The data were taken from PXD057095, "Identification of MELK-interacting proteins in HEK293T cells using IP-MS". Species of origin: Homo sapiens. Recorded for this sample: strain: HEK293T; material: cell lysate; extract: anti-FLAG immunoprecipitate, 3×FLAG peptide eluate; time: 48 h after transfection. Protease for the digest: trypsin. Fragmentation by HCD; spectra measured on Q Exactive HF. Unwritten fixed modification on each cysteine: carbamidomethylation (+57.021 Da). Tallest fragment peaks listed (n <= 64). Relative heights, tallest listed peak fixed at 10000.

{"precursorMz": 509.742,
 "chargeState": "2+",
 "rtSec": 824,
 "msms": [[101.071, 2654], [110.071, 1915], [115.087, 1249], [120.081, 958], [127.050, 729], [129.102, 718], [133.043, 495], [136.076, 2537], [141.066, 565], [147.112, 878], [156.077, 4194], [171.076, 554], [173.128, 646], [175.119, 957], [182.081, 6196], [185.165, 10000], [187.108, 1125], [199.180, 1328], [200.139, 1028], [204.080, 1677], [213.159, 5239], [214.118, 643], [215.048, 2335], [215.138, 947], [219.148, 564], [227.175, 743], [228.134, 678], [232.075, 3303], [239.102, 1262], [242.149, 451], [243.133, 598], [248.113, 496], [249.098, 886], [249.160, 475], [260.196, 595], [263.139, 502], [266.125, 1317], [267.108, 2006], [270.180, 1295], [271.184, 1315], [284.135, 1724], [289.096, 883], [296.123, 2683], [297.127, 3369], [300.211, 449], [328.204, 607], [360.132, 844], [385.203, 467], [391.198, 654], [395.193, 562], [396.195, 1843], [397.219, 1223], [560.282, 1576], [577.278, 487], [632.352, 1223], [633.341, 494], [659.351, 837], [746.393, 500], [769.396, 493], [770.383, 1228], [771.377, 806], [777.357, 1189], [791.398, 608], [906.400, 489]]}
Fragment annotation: immonium Q at 101.071; immonium H at 110.071; immonium C(cam) at 133.043; immonium Y at 136.076; y1 at 156.077; a2 at 204.080; b2 at 232.075; y2-H2O at 266.125; y2-NH3 at 267.108; y2 at 284.135; b3 at 360.132; internal QVY at 391.198; y3 at 397.219; y4 at 560.282; y5 at 659.351; y6-NH3 at 770.383
Suggested sequence: ACQVYIQH 99%
Modifications: only the fixed ones; Theoretical neutral mass: 1017.4702 Da; Bond coverage: 6 of 7; Neutral mass: 1017.469 Da; Stretches of unproven order: A1-C2